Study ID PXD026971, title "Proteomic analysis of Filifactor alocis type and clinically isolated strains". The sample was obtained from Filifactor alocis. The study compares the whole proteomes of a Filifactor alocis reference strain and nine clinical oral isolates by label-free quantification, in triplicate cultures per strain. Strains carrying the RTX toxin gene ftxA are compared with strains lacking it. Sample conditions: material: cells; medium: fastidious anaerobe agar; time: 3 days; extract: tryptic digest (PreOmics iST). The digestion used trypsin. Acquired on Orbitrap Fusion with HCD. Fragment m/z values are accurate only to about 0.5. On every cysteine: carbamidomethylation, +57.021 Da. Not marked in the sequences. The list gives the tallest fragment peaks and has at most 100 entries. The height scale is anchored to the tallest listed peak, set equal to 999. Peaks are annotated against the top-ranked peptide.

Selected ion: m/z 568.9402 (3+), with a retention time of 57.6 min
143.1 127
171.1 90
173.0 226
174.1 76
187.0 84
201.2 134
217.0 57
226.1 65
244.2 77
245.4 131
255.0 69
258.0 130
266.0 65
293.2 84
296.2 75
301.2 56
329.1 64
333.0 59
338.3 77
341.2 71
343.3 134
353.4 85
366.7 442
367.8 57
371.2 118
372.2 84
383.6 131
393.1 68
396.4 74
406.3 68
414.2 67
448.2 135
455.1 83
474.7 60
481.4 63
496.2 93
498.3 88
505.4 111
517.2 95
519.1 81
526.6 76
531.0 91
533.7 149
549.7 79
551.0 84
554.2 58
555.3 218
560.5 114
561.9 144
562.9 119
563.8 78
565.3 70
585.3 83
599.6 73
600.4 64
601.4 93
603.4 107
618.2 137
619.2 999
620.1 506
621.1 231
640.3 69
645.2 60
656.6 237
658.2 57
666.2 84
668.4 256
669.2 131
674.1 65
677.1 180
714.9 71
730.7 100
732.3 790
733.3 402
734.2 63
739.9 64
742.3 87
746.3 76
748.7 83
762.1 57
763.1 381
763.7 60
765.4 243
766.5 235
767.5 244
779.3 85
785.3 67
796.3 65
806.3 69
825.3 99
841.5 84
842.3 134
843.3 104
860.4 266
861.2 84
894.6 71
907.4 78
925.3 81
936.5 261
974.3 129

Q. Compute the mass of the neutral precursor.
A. (m/z − 1.00728) × 3 = 1703.799 Da.

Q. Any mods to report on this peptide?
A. Yes, the peptide bears oxidation on M4 and oxidation on M15.

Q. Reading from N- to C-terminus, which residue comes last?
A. Lysine, K.

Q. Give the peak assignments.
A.
244.2 y2 +PK
619.2 y6
187.0 b2 +DA
448.2 b4 +NM(+15.99)
519.1 b5 +A
618.2 b6 +V
860.4 b10
226.1 y2-H2O
341.2 y3-NH3
658.2 b7-NH3
366.7 y7²⁺ or b8²⁺
732.3 y7 or b8
620.1 y6 isotope
861.2 b10 isotope

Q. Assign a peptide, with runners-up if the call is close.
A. DANM(+15.99)AVGGAGILGGM(+15.99)NPK
Certainty: very strong, 99%
Not ruled out: n/a

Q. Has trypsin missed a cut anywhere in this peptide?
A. Missed sites: 0.

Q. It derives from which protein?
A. Glutaconyl-CoA decarboxylase subunit alpha (gcdA, D6GTN3), residues 211 to 228.

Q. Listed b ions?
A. b2, b4, b5, b6 and b10.

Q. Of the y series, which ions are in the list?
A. y2 and y6.